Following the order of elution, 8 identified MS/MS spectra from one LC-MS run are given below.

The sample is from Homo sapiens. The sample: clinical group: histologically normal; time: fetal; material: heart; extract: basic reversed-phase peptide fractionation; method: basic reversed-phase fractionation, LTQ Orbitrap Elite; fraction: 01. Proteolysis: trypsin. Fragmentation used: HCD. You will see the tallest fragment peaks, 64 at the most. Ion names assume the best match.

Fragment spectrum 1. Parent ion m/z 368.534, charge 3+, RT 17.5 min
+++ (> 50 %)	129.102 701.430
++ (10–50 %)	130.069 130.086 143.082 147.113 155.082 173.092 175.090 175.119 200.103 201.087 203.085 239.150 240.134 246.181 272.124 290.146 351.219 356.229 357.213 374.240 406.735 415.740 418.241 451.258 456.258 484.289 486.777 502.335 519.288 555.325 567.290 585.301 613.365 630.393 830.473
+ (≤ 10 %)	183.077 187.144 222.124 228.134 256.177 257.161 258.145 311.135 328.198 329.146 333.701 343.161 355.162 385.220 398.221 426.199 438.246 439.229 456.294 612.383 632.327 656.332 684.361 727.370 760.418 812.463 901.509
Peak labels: y1 +K at 147.113; y2 +V at 246.181; y3 +Q at 374.240; y4 +K at 502.335; y5 +Q at 630.393; y6 +A at 701.430; y6++ at 351.219; y7 +E at 830.473; y7++ at 415.740; y8 +A at 901.509; y8++ at 451.258; y9++ +A at 486.777; b2 +MA at 203.085; y1-H2O at 129.102; y1-NH3 at 130.086; y3-H2O at 356.229; y3-NH3 at 357.213; y5-NH3 at 613.365; y7-H2O at 812.463; y7-H2O++ at 406.735; a2 at 175.090; int. AA at 143.082; int. AE-CO at 173.092; int. AE-H2O at 183.077; int. AQ at 200.103; int. AE at 201.087; int. QV at 228.134; int. QK at 257.161; int. AAE at 272.124; int. EAQ-H2O at 311.135; int. AQK at 328.198; int. EAQ at 329.146; int. AAEA at 343.161; int. QKQ at 385.220; int. AQKQ at 456.258; int. QKQV at 484.289
Rank 1: MAAEAQKQVK
Confidence in the match: very strong, 99%
Monoisotopic mass: 1102.5805 Da | Measured neutral mass: 1102.580 Da

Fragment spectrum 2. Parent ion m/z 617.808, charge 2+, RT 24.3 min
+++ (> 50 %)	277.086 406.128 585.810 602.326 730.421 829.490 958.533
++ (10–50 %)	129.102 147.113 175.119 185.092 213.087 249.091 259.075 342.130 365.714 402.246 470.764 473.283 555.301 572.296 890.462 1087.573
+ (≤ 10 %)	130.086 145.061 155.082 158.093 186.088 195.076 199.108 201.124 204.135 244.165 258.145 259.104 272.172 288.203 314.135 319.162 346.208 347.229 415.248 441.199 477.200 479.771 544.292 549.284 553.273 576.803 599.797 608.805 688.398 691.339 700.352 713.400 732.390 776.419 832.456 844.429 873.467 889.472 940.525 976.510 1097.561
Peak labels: y1 +R at 175.119; y2 +I at 288.203; y3 +N at 402.246; y4 +A at 473.283; y5 +E at 602.326; y6 +K at 730.421; y6++ at 365.714; y7 +V at 829.490; y7++ at 415.248; y8 +E at 958.533; y8++ at 479.771; y9 +E at 1087.573; y9++ at 544.292; b2 +M(ox)E at 277.086; b3 +E at 406.128; y1-NH3 at 158.093; y6-NH3 at 713.400; y8-H2O at 940.525; y8-H2O++ at 470.764; b2-CH4SO at 213.087; b2-H2O at 259.075; b3-CH4SO at 342.130; b4-CH4SO at 441.199; a2 at 249.091; prec-CH4SO++ at 585.810; prec-H2O++ at 608.805; int. AN at 186.088; int. KE at 258.145
Rank 1: M(ox)EEVKEANIR
Confidence in the match: very strong, 99%
Monoisotopic mass: 1233.6023 Da | Measured neutral mass: 1233.601 Da

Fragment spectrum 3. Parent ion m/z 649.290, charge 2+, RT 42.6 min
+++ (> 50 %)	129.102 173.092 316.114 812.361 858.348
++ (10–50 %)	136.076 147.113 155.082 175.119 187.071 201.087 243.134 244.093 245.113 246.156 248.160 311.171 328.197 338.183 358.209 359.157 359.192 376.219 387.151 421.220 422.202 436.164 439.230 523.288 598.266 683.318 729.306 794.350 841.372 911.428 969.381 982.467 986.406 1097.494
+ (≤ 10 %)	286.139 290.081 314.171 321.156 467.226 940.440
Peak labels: y1 +K at 147.113; y2 +T at 248.160; y3 +Q at 376.219; y4 +F at 523.288; y5 +C(cam) at 683.318; y6 +E at 812.361; y7 +V at 911.428; y8 +A at 982.467; y9 +N(deam) at 1097.494; b2 +AE at 201.087; b3 +N(deam) at 316.114; b4 +A at 387.151; y1-H2O at 129.102; y3-H2O at 358.209; y3-NH3 at 359.192; y6-H2O at 794.350; a2 at 173.092; a4 at 359.157; int. N(deam)A at 187.071; int. N(deam)AV at 286.139; int. EC(cam) at 290.081; int. C(cam)FQ at 436.164
Rank 1: AEN(deam)AVEC(cam)FQTK
Confidence in the match: very strong, 99%
Monoisotopic mass: 1296.5656 Da | Measured neutral mass: 1296.565 Da

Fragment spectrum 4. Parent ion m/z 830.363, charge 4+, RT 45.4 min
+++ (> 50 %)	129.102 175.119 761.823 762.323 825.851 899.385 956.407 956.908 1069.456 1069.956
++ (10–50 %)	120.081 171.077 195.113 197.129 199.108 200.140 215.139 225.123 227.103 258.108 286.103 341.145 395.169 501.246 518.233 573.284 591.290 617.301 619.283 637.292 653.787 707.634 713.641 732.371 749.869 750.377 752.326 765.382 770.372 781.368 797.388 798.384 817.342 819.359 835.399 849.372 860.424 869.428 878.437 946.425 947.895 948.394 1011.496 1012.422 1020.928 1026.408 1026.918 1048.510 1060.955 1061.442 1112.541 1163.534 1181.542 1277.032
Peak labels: y1 +R at 175.119; y4 +NND at 518.233; y5 +V at 617.301; y7 +SD at 819.359; y11++ at 653.787; y13++ +SE at 761.823; y14++ +Q at 825.851; y15++ +F at 899.385; y16++ +N at 956.407; y17++ +E at 1020.928; y18++ +P at 1069.456; b5 at 637.292; b6 +I at 750.377; b7 +Q at 878.437; b10 +TSD at 1181.542; y14-NH3++ at 817.342; y16-NH3++ at 947.895; y17-NH3++ at 1012.422; b2-H2O at 225.123; b5-H2O at 619.283; b6-H2O at 732.371; b7-H2O at 860.424; b9-H2O at 1048.510; b10-H2O at 1163.534; a2 at 215.139; int. PE-CO at 199.108; int. PE at 227.103; int. EQ at 258.108; int. PEN at 341.145; int. EQH at 395.169; Imm-F at 120.081; y13++ M+1 at 762.323; y16-NH3++ M+1 at 948.394; y16++ M+1 at 956.908; y18++ M+1 at 1069.956
Rank 1: ELEQHIQTSDPENFQSEERSDSDVNNDR
Confidence in the match: very strong, 99%
Monoisotopic mass: 3317.4305 Da | Measured neutral mass: 3317.423 Da

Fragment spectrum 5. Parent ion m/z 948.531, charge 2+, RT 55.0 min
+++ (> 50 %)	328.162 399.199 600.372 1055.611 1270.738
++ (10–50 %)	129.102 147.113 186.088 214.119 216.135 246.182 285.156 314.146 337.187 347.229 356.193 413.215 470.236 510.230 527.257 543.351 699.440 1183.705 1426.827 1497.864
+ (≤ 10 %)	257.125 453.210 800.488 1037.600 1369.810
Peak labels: y1 +K at 147.113; y2 +V at 246.182; y3 +T at 347.229; y5 +PV at 543.351; y6 +G at 600.372; y7 +V at 699.440; y8 +T at 800.488; y11 +PSA at 1055.611; y12 +K at 1183.705; y13 +S at 1270.738; y14 +V at 1369.810; y15 +G at 1426.827; y16 +A at 1497.864; b2 +(carb)-AV at 214.119; b3 +N at 328.162; b4 +A at 399.199; b5 +A at 470.236; b6 +G at 527.257; y1-H2O at 129.102; y11-H2O at 1037.600; b5-NH3 at 453.210; b6-NH3 at 510.230; int. NA at 186.088; int. SK at 216.135; int. NAA at 257.125; int. VNA at 285.156; int. NAAG at 314.146; int. VNAA at 356.193
Rank 1: (carb)-AVNAAGVSKPSATVGPVTVK
Confidence in the match: very strong, 99%
Monoisotopic mass: 1895.0476 Da | Measured neutral mass: 1895.047 Da

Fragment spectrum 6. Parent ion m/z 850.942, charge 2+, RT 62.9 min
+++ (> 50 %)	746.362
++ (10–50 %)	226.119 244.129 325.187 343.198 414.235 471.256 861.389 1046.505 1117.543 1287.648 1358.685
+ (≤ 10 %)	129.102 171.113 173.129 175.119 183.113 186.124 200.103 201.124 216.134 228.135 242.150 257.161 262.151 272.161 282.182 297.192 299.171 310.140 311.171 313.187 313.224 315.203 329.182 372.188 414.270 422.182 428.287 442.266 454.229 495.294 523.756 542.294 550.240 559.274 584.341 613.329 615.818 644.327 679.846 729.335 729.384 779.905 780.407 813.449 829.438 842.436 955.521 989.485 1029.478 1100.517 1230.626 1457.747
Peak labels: y1 +R at 175.119; y2 +S at 262.151; y3 +C(cam) at 422.182; y4 +Q at 550.240; y6 +PV at 746.362; y7 +D at 861.389; y8 +K at 989.485; y9 +G at 1046.505; y9++ at 523.756; y10 +A at 1117.543; y10++ at 559.274; y11 +L at 1230.626; y11++ at 615.818; y12 +G at 1287.648; y12++ at 644.327; y13 +A at 1358.685; y13++ at 679.846; y14 +V at 1457.747; y14++ at 729.384; y15++ +T at 779.905; b2 +(carb)-VT at 244.129; b3 +V at 343.198; b4 +A at 414.235; b5 +G at 471.256; b6 +L at 584.341; b10 at 955.521; y6-NH3 at 729.335; y9-NH3 at 1029.478; y10-NH3 at 1100.517; b2-H2O at 226.119; b3-H2O at 325.187; a2 at 216.134; a3 at 315.203; prec-NH3++ at 842.436; int. VA at 171.113; int. TV-CO at 173.129; int. TV-H2O at 183.113; int. GK at 186.124; int. TV at 201.124; int. VQ at 228.135; int. AGL at 242.150; int. AGK at 257.161; int. TVA at 272.161; int. GLAG at 299.171; int. AGLA at 313.187; int. TVAG at 329.182; int. AGKD at 372.188; y15++ M+1 at 780.407
Rank 1: (carb)-VTVAGLAGKDPVQC(cam)SR
Confidence in the match: very strong, 99%
Monoisotopic mass: 1699.8676 Da | Measured neutral mass: 1699.869 Da

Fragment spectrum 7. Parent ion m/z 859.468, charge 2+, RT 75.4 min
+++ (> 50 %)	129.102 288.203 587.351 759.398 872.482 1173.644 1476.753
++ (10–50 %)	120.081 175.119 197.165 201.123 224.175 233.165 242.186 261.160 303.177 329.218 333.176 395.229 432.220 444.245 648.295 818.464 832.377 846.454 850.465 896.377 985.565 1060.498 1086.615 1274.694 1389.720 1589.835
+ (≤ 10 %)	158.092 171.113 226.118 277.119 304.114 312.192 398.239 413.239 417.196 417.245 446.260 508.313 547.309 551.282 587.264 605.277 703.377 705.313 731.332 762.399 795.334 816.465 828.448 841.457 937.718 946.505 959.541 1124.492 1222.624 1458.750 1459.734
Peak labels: y1 +R at 175.119; y2 +L at 288.203; y3 +E at 417.245; y5 +AV at 587.351; y7 +GD at 759.398; y8 +I at 872.482; y9 +L at 985.565; y10 +T at 1086.615; y11 +S at 1173.644; y12 +T at 1274.694; y13 +D at 1389.720; y14 +S at 1476.753; y15 +L at 1589.835; b2 +KL at 242.186; b3 +S at 329.218; b4 +D at 444.245; b8 at 846.454; b9 +I at 959.541; y1-NH3 at 158.092; y14-H2O at 1458.750; y14-NH3 at 1459.734; b2-H2O at 224.175; b3-NH3 at 312.192; b8-H2O at 828.448; a8 at 818.464; prec-H2O++ at 850.465; int. IG at 171.113; int. LS at 201.123; int. SDT at 304.114; int. AVEL at 413.239; int. LSDT at 417.196
Rank 1: KLSDTSTLIGDAVELR
Confidence in the match: very strong, 99%
Monoisotopic mass: 1716.9258 Da | Measured neutral mass: 1716.921 Da
Another precursor seems to contribute: FLEANKIEFEEVDITM(ox)SEEQR, charge 3, m/z 858.41; its peaks: b2 at 261.160; y2 at 303.177; y3 at 432.220; y5 at 648.295; b6 at 703.377; y6 at 795.334; b7 at 816.465; y7 at 896.377; y9 at 1124.492

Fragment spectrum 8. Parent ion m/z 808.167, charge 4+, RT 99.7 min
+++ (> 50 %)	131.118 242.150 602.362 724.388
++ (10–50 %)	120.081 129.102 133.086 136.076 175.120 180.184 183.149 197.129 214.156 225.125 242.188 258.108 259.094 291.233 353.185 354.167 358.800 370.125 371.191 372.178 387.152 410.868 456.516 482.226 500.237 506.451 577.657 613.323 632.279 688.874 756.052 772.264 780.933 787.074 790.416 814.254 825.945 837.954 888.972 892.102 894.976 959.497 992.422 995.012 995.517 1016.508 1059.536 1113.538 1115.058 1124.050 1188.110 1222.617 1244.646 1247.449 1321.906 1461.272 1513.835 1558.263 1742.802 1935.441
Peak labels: y1 +R at 175.120; y6 at 602.362; y13++ at 688.874; y14++ +A at 724.388; y15++ +L at 780.933; y16++ +N at 837.954; y17++ +N at 894.976; y18++ +E at 959.497; y19++ +A at 995.012; y20++ +E at 1059.536; y21++ +E at 1124.050; y22++ +K at 1188.110; y23++ +L at 1244.646; b2 +LQ at 242.150; b3 +E at 371.191; b4 +E at 500.237; b5 +I at 613.323; y21-H2O++ at 1115.058; b2-NH3 at 225.125; b3-H2O at 353.185; b3-NH3 at 354.167; b4-H2O at 482.226; a2 at 214.156; int. LK at 242.188; int. QE at 258.108; int. EE at 259.094; int. EEI at 372.178; int. QEE at 387.152; Imm-F at 120.081; y19++ M+1 at 995.517
Rank 1: LQEEIQLKEEAENNLAAFRADVDAATLAR selected as M+1
Confidence in the match: strong, 90%
Monoisotopic mass: 3227.6422 Da | Measured neutral mass: 3228.639 Da (M+1 peak)